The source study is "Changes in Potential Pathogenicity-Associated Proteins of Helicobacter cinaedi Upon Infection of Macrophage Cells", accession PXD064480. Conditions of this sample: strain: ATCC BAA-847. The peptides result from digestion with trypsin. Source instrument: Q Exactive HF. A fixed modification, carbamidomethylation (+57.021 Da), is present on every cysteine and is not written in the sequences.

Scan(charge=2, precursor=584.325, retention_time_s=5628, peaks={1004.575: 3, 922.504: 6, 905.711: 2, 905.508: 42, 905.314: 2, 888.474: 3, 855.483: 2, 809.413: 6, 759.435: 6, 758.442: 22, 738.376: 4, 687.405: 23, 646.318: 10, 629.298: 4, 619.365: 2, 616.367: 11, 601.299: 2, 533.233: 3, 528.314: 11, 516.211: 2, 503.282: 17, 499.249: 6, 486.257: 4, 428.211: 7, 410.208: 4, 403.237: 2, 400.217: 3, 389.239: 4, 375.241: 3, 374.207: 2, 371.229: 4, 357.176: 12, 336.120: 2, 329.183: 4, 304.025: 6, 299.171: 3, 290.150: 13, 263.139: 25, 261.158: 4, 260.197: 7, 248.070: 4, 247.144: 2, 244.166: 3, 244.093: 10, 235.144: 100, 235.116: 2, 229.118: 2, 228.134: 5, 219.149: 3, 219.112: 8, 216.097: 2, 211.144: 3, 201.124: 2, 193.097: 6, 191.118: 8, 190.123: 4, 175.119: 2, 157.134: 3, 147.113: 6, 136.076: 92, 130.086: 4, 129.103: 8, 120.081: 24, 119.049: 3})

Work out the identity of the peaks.
y1 +K 147.113 | y2 +I 260.197 | y3 +E 389.239 | y4 +N 503.282 | y5 +I 616.367 | y6 +A 687.405 | y7 +A 758.442 | y8 +F 905.508 | y9 +V 1004.575 | b2 +YV 263.139 | b3 +F 410.208 | y1-H2O 129.103 | y1-NH3 130.086 | y3-H2O 371.229 | y4-NH3 486.257 | a2 235.144 | int. FA-CO 191.118 | int. NE-CO 216.097 | int. FA 219.112 | int. VF-CO 219.149 | int. IN 228.134 | int. NE 244.093 | int. VF 247.144 | int. FAA 290.150 | int. AIN 299.171 | int. INE 357.176 | int. FAAI 403.237 | int. AINE 428.211 | immonium F 120.081 | immonium Y 136.076

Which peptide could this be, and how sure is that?
YVFAAINEIK - 99%